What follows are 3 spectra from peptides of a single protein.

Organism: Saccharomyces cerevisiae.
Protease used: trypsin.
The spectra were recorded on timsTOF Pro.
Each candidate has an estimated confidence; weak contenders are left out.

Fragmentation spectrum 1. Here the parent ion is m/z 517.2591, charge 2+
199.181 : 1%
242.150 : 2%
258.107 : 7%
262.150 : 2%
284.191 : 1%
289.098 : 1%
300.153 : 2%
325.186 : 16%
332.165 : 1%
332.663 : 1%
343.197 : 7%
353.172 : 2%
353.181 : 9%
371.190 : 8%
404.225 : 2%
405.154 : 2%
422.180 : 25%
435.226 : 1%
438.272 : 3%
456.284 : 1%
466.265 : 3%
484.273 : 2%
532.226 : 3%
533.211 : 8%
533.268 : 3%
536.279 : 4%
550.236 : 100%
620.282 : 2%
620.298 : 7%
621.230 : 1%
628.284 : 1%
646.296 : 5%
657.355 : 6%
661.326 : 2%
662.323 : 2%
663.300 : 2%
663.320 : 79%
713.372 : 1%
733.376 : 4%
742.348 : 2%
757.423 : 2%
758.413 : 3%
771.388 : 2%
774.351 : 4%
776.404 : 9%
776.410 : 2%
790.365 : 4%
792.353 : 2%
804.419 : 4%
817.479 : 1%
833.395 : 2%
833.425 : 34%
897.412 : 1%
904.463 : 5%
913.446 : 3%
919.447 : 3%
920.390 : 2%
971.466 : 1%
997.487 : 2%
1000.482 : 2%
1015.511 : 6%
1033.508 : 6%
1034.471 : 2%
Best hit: EAGLIQC(cam)SR 0.99
Peak identities:
- int IQ, 242.150
- b3, 258.107
- y2, 262.150
- y5++, 332.165
- a4, 343.197
- b4-H2O, 353.181
- b4, 371.190
- y3-NH3, 405.154
- y3, 422.180
- b5-H2O, 466.265
- b5, 484.273
- y4-H2O, 532.226
- y4-NH3, 533.211
- y4, 550.236
- y5-NH3, 646.296
- y5, 663.320
- y6, 776.410
- y7, 833.425
- y8, 904.463
- p, 1033.508

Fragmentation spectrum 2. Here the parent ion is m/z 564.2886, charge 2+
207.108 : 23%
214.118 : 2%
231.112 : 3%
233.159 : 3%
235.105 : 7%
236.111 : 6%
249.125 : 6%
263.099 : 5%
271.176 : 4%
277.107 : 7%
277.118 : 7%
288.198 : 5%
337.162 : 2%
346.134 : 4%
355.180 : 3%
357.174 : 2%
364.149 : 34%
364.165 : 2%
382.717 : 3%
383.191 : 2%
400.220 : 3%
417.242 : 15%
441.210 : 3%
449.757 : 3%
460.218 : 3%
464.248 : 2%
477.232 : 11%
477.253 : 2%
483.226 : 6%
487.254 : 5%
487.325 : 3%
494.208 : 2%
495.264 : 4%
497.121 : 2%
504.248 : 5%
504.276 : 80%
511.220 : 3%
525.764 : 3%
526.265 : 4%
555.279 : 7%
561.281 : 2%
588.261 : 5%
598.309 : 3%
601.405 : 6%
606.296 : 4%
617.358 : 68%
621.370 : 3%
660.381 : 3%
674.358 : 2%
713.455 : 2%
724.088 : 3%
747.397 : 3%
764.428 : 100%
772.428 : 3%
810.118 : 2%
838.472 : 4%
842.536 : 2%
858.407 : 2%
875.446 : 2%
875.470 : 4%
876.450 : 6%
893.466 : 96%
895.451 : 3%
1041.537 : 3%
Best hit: SFEFLSELR 0.99
Peak identities:
- b2, 235.105
- y2-NH3, 271.176
- int FE, 277.118
- y2, 288.198
- b3-H2O, 346.134
- b3, 364.149
- y6++, 382.717
- y3-NH3, 400.220
- y3, 417.242
- int EFLS, 477.232
- y4-NH3, 487.254
- y4, 504.276
- b4, 511.220
- p-H2O++, 555.279
- b5-H2O, 606.296
- y5, 617.358
- y6-NH3, 747.397
- y6, 764.428
- y7-H2O, 875.470
- y7-NH3, 876.450
- y7, 893.466

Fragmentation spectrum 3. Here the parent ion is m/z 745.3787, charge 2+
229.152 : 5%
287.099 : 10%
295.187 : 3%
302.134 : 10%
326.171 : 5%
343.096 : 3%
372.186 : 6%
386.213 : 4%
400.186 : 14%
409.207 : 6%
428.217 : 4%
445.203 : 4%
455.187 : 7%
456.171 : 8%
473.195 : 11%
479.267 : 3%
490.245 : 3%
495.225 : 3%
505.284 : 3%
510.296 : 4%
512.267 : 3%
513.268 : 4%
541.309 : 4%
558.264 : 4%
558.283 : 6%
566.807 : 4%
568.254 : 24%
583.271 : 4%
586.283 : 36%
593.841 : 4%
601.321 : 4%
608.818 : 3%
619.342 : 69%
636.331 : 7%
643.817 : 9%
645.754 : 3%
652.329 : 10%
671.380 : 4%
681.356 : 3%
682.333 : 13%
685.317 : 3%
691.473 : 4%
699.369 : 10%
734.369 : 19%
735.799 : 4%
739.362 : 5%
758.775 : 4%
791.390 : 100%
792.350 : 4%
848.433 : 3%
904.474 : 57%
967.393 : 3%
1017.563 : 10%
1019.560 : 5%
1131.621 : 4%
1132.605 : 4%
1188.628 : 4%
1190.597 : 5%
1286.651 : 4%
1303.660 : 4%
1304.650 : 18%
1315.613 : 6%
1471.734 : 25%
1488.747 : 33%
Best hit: SVDGNLLGDPLDFK 0.99
Peak identities:
- int DGN, 287.099
- b3, 302.134
- int DPL, 326.171
- y3, 409.207
- a5, 445.203
- b5-H2O, 455.187
- b5-NH3, 456.171
- b5, 473.195
- a6, 558.283
- b6, 586.283
- y5, 619.342
- y12-NH3++, 643.817
- y12++, 652.329
- b7-H2O, 681.356
- b7-NH3, 682.333
- b7, 699.369
- y6, 734.369
- b8-NH3, 739.362
- y7, 791.390
- y8, 904.474
- y9, 1017.563
- y11, 1188.628
- y12, 1303.660

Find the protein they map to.
Vacuolar cation-transporting ATPase YPK9 (YPK9, Q12697).

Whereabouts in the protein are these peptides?
SVDGNLLGDPLDFK (851-864), SFEFLSELR (931-939), EAGLIQCSR (1066-1074).

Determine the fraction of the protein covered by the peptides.
In residues: 32 of 1472, or 2%.